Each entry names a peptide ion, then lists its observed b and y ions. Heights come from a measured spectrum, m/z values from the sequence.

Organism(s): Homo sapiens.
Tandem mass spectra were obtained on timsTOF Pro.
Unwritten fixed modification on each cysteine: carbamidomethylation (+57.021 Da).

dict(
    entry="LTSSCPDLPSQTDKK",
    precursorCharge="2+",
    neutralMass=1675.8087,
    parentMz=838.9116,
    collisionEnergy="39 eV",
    peakList=[(302.171, 74, "b3"), (389.203, 32, "b4"), (491.282, 11, "y4"), (549.234, 88, "b5"), (619.341, 40, "y5"), (706.373, 13, "y6"), (761.313, 26, "b7"), (803.426, 100, "y7"), (874.398, 63, "b8"), (916.510, 44, "y8"), (1031.537, 11, "y9"), (1128.589, 44, "y10"), (1288.620, 26, "y11"), (1462.684, 11, "y13")]
)

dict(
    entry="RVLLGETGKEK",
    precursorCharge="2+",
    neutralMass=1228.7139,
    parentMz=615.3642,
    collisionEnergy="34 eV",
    peakList=[(276.155, 63, "y2"), (482.345, 21, "b4"), (562.320, 86, "y5"), (668.409, 47, "b6"), (826.478, 39, "b8"), (861.468, 100, "y8"), (954.573, 53, "b9")]
)

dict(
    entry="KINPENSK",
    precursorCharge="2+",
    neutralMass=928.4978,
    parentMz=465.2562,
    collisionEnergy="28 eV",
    peakList=[(242.186, 47, "b2"), (348.188, 55, "y3"), (356.229, 25, "b3"), (477.230, 39, "y4"), (574.283, 100, "y5"), (582.325, 10, "b5"), (688.326, 71, "y6"), (696.367, 54, "b6"), (783.400, 47, "b7"), (801.410, 53, "y7")]
)

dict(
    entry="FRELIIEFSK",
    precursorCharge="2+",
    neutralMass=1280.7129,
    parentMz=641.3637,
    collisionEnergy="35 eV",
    peakList=[(381.213, 20, "y3"), (510.256, 11, "y4"), (546.303, 29, "b4"), (623.340, 36, "y5"), (659.388, 100, "b5"), (772.472, 70, "b6"), (849.508, 39, "y7"), (901.514, 49, "b7"), (978.551, 10, "y8"), (1048.583, 37, "b8"), (1135.615, 29, "b9")]
)

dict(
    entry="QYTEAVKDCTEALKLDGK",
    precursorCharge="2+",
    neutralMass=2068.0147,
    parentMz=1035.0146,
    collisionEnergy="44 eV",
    peakList=[(204.134, 98, "y2"), (319.161, 77, "y3"), (432.245, 98, "y4"), (560.340, 73, "y5"), (593.257, 58, "b5"), (673.424, 75, "y6"), (692.325, 87, "b6"), (820.420, 100, "b7"), (1134.582, 27, "y10")]
)

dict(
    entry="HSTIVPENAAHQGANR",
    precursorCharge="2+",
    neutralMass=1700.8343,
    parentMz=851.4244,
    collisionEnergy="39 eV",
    peakList=[(326.146, 100, "b3"), (439.230, 30, "b4"), (538.298, 91, "b5"), (545.279, 54, "y5"), (1164.550, 37, "y11"), (1263.619, 44, "y12")]
)

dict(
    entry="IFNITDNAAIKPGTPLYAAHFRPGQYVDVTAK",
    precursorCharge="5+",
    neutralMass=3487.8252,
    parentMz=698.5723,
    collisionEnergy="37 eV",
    peakList=[(218.150, 35, "y2"), (261.160, 43, "b2"), (375.203, 52, "b3"), (418.266, 57, "y4"), (533.293, 44, "y5"), (617.333, 71, "y11²⁺"), (632.361, 17, "y6"), (678.370, 10, "b13²⁺"), (690.867, 36, "y12²⁺"), (704.361, 8, "b6"), (759.397, 59, "y13²⁺"), (794.915, 34, "y14²⁺"), (795.425, 100, "y7"), (818.404, 40, "b7"), (830.434, 84, "y15²⁺"), (889.441, 42, "b8"), (911.965, 30, "y16²⁺"), (923.483, 48, "y8"), (968.507, 18, "y17²⁺"), (1017.034, 33, "y18²⁺"), (1077.557, 9, "y10"), (1096.068, 9, "y20²⁺"), (1144.595, 86, "y21²⁺"), (1208.642, 11, "y22²⁺"), (1380.727, 8, "y12")]
)

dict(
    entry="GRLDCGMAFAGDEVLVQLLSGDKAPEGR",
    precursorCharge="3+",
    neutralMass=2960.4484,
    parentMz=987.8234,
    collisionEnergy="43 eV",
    peakList=[(232.140, 57, "y2"), (329.188, 9, "y6²⁺"), (442.241, 19, "b4"), (458.236, 94, "y4"), (458.728, 49, "y9²⁺"), (504.723, 38, "b9²⁺"), (515.270, 100, "y10²⁺"), (529.273, 39, "y5"), (571.812, 44, "y11²⁺"), (626.266, 41, "b12²⁺"), (635.841, 21, "y12²⁺"), (657.368, 18, "y6"), (690.787, 48, "b13²⁺"), (740.321, 44, "b14²⁺"), (741.917, 50, "y14²⁺"), (790.333, 67, "b7"), (796.863, 37, "b15²⁺"), (829.416, 98, "y8"), (846.398, 60, "b16²⁺"), (855.973, 39, "y16²⁺"), (861.371, 9, "b8"), (910.427, 27, "b17²⁺"), (916.448, 33, "y9"), (941.997, 9, "y18²⁺"), (966.969, 38, "b18²⁺"), (1008.439, 10, "b9"), (1023.511, 19, "b19²⁺"), (1029.532, 9, "y10"), (1142.616, 40, "y11"), (1153.051, 19, "b22²⁺"), (1217.099, 9, "b23²⁺"), (1251.525, 50, "b12"), (1252.617, 41, "b24²⁺"), (1270.675, 49, "y12"), (1380.567, 9, "b13"), (1452.721, 9, "y27²⁺")]
)

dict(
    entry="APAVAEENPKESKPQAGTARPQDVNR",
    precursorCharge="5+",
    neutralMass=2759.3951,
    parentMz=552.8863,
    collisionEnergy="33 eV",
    peakList=[(240.134, 58, "b3"), (252.132, 52, "y4²⁺"), (339.203, 30, "b4"), (388.230, 46, "y3"), (478.257, 76, "y8²⁺"), (503.257, 45, "y4"), (557.292, 32, "y10²⁺"), (592.810, 79, "y11²⁺"), (612.299, 19, "b12²⁺"), (656.839, 21, "y12²⁺"), (676.346, 57, "b13²⁺"), (705.366, 56, "y13²⁺"), (728.369, 41, "y6"), (769.413, 22, "y14²⁺"), (812.929, 100, "y15²⁺"), (877.451, 97, "y16²⁺"), (884.470, 8, "y7"), (941.498, 37, "y17²⁺"), (990.024, 50, "y18²⁺")]
)